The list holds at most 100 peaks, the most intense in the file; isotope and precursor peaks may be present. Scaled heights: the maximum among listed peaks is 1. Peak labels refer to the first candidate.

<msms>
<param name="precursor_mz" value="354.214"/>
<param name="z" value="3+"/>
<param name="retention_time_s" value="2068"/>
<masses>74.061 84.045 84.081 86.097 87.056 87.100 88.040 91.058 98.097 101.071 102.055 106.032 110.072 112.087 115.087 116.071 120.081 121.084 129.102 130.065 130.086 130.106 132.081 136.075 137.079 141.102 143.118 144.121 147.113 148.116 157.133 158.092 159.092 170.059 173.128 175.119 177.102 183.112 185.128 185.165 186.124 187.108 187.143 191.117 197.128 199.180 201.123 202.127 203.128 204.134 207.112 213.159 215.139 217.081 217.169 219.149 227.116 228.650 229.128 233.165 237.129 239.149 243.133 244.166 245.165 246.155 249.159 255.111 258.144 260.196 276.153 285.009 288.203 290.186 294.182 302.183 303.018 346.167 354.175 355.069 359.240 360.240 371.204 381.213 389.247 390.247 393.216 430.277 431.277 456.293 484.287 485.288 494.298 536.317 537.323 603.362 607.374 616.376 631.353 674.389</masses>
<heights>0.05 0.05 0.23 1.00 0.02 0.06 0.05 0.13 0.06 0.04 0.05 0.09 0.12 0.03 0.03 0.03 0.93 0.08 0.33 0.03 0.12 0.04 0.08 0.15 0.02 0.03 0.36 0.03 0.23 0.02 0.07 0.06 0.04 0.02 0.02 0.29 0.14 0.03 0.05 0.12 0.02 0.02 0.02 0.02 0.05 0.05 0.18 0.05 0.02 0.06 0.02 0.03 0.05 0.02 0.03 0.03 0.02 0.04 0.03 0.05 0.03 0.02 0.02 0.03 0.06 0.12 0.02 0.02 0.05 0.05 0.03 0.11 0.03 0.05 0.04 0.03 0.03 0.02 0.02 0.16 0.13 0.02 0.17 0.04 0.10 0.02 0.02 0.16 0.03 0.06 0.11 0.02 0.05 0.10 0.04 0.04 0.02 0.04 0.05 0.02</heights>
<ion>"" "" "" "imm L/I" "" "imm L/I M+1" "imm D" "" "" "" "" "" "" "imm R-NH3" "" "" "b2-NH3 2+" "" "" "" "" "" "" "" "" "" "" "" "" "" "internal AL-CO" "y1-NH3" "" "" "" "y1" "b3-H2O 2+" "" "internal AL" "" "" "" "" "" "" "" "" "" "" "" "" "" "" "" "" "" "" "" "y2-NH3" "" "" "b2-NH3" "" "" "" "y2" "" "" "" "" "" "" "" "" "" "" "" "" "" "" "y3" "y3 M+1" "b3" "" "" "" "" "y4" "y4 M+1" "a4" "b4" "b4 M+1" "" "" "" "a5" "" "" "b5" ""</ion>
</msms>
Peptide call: VRDLFALAR
Reliability: 0.99
Theoretical neutral mass: 1059.6189 Da
Bonds covered: 6 of 8
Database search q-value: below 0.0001
Precursor neutral mass: 1059.620 Da
Residues whose order the peaks leave open: V1-D3

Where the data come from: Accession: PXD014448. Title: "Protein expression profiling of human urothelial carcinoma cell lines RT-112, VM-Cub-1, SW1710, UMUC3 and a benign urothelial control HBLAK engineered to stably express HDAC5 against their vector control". Sample species: Homo sapiens. Recorded for this sample: strain: RT-112; material: cultured cells; genotype: HDAC5 overexpression (lentiviral); health: urothelial carcinoma; medium: DMEM GlutaMAX with 10% fetal calf serum. Protein digestion was performed with trypsin. Mass spectrometer Q Exactive, fragmentation HCD.